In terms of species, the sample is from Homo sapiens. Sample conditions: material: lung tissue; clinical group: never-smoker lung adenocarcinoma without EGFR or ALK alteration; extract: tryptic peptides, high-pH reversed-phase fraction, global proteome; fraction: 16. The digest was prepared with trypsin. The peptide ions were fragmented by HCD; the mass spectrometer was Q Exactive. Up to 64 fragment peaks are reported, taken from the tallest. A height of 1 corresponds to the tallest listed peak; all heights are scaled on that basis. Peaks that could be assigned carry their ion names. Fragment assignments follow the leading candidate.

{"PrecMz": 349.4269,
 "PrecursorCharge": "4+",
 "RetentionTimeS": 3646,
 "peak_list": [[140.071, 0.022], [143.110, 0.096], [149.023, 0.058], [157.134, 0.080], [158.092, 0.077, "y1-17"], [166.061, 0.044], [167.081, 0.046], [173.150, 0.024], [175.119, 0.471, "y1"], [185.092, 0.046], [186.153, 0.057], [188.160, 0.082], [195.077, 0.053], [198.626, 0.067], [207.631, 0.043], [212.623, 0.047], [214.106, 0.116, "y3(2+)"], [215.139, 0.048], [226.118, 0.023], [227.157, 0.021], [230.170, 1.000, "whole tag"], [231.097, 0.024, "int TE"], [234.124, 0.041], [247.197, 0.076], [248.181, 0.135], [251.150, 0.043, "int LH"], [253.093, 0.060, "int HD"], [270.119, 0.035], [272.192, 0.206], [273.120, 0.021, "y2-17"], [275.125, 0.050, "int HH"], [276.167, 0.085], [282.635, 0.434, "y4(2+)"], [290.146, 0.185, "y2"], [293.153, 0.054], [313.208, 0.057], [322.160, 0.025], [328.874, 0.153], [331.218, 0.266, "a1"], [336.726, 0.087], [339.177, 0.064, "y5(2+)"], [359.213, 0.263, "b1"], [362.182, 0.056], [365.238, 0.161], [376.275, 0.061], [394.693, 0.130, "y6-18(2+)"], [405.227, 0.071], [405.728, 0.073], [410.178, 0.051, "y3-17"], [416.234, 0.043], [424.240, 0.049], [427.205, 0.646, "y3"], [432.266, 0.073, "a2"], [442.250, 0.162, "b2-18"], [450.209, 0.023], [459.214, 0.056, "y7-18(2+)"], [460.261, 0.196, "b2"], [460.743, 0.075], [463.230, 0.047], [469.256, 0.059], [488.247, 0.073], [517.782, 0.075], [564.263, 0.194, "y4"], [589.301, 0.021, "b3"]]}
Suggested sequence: [TMT6plex]-ETEELHHDR
Confidence: 0.99
PTMs: a TMT 6/10/11-plex tag on the N-terminus | Chemical formula: C55[13C]4H92N17[15N]O21 | Calculated mass: 1393.6789 Da | Precursor error: -0.3 ppm | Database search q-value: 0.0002 | Protein match: Endothelial differentiation-related factor 1 (EDF1, O60869) | Species: Homo sapiens | Measured neutral mass: 1393.678 Da | Order not fixed by the main ion series: none